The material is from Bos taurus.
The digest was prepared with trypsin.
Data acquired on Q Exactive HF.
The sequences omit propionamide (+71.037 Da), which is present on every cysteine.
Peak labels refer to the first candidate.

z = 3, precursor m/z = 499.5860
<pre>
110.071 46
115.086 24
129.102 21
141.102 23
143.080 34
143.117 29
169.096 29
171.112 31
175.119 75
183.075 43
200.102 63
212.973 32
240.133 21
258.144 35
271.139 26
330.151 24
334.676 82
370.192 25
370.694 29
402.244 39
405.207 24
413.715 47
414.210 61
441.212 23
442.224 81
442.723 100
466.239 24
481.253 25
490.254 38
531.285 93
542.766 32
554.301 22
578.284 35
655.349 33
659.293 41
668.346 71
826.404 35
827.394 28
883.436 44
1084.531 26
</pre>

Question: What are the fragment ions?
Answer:
- y1 +R, 175.119
- y3 +HE, 441.212
- y4 +L, 554.301
- y5 +T, 655.349
- y10, 1084.531
- y10^2+, 542.766
- y11^2+ +A, 578.284
- b2 +AQ, 200.102
- b3 +A, 271.139
- b2-NH3, 183.075
- Imm-H, 110.071

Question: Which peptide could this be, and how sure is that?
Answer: AQAAAGGSDLTLHER
How sure: very strong, 99%

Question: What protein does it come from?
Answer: Golgin A3 (GOLGA3, A0AAA9SFD3), residues 1018 to 1032.